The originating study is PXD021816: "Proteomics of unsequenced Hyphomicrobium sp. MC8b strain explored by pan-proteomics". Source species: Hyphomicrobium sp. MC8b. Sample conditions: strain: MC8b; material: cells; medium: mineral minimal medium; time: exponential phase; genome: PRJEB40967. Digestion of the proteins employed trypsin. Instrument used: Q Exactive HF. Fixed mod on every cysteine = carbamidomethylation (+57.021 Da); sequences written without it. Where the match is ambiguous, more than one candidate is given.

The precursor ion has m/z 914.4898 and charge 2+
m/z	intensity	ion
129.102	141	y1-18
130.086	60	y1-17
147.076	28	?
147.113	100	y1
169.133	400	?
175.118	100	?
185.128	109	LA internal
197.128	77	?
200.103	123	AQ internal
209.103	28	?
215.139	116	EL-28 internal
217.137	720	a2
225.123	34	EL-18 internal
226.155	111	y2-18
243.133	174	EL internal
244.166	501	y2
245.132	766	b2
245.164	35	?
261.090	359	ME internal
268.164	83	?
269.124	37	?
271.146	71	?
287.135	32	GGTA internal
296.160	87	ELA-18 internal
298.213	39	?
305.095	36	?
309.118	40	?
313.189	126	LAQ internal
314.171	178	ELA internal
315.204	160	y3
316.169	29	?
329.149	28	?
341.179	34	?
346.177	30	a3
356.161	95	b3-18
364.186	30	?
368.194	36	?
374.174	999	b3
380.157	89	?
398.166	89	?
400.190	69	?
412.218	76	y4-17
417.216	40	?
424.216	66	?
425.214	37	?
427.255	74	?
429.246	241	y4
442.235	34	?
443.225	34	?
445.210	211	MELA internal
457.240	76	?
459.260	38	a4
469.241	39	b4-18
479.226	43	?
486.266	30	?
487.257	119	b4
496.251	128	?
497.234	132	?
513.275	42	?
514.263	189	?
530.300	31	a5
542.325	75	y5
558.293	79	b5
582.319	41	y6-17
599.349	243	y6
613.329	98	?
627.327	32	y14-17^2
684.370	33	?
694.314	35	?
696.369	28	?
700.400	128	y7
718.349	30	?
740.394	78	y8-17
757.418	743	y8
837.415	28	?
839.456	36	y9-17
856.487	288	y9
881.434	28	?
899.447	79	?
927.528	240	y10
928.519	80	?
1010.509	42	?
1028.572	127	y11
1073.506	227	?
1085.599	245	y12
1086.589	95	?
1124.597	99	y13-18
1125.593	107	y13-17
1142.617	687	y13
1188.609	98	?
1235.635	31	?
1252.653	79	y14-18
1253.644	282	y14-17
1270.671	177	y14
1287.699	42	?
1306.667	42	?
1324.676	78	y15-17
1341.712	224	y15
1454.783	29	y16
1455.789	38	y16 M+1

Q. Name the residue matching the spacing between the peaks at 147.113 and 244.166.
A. The interval measures 97.053 and matches proline (P), residue mass 97.053.

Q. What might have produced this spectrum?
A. LMELAQGGTAVGTGLNAPK
Chance of being right: 0.99

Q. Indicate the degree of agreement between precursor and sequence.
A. Taking 914.4853 as the calculated m/z, the error equals +4.9 ppm.

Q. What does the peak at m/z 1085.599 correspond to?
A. The ion observed at m/z 1085.599 is y12. It represents the last 12 residues (GTAVGTGLNAPK), charge 1+.

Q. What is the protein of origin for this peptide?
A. Fumarate hydratase class II (fumC, A0A1I7NPU0, Hyphomicrobium facile), residues 222 to 240.

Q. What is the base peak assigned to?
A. What appears at m/z 374.174 is b3, namely the first 3 residues (LME), charge 1+.